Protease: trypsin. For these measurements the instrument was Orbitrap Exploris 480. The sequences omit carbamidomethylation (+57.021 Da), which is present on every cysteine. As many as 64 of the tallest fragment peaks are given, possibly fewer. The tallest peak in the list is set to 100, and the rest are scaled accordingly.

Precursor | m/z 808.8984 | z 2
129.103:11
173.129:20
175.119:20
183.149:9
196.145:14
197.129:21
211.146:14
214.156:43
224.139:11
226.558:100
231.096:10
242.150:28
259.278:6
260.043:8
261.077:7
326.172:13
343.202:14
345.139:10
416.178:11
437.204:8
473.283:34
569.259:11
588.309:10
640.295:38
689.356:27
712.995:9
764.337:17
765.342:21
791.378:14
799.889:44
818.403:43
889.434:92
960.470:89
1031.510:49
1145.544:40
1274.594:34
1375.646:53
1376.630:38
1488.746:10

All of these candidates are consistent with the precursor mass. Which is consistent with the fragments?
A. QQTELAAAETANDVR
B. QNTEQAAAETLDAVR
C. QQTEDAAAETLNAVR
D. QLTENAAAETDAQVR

D.

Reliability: 99%
Identified fragments: 175.119 y1, 214.156 a2, 224.139 b2-H2O, 231.096 internal TE, 242.150 b2, 326.172 b3-NH3, 343.202 b3, 345.139 internal TEN, 416.178 internal TENA, 473.283 y4, 569.259 b5-NH3, 588.309 y5, 640.295 b6-NH3, 689.356 y6, 799.889 precursor-H2O^2+, 818.403 y7, 889.434 y8, 960.470 y9, 1031.510 y10, 1145.544 y11, 1274.594 y12, 1375.646 y13, 1488.746 y14